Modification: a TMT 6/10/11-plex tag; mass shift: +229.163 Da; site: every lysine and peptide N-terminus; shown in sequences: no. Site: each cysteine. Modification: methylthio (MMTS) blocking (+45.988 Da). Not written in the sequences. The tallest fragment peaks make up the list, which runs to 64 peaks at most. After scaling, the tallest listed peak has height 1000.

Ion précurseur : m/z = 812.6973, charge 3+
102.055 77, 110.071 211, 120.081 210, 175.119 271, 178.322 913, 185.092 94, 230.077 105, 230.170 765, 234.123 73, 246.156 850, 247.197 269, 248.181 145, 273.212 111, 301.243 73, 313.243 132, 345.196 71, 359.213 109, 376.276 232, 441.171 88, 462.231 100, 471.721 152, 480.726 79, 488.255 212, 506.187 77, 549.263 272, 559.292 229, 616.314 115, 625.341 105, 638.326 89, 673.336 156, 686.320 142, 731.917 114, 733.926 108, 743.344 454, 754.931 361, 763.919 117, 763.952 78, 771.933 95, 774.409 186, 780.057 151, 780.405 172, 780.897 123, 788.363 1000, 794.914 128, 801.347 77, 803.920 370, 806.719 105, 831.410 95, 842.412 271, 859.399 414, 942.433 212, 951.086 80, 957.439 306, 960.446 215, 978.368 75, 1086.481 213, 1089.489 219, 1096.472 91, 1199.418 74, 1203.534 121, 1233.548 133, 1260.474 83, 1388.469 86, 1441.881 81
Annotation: 102.055 immonium E, 110.071 immonium H, 120.081 immonium F, 175.119 y1, 230.077 internal-GGD, 230.170 cleaved tag, 246.156 y2, 359.213 b1, 441.171 internal-HSTD, 462.231 y4, 488.255 b2, 506.187 internal-NFED, 549.263 y5, 559.292 b3, 616.314 b4, 673.336 b5, 686.320 y6, 743.344 y7, 788.363 b6, 831.410 a7, 842.412 y8, 859.399 b7, 942.433 b8-H2O, 957.439 y9, 960.446 b8, 1086.481 y10, 1089.489 b9, 1203.534 b10, 1233.548 y11
Top hit: EQ(+0.98)AGGDATENFEDVGHSTDAR
Estimated confidence: very high
Other contenders: nothing close
Mods: deamidation on Q2 | Elemental formula: C96[13C]4H151N28[15N]O42 | Calculated monoisotopic mass: 2435.0676 Da | Precursor error: +1.0 ppm | Bond coverage: 19 of 20 | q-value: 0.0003 | Protein: Cytochrome b5 (Cyb5a, P56395) | Protein positions: 53-73 | Organism: Mus musculus | Neutral mass: 2435.070 Da | Order taken from the database: T18-D19

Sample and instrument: Source organism: Mus musculus. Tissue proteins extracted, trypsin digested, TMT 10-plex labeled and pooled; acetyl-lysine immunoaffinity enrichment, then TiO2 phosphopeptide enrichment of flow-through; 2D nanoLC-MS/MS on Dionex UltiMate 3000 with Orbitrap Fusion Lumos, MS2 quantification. Recorded for this sample: strain: C57BL/6J; material: quadriceps muscle; extract: TiO2 phosphopeptide enrichment (acetyl-lysine flow-through); sex: male; mixed groups: young, aged, aged + Corylin, pooled reference. Peptides were produced with trypsin as the protease. Tandem mass spectra were obtained on Orbitrap Fusion Lumos.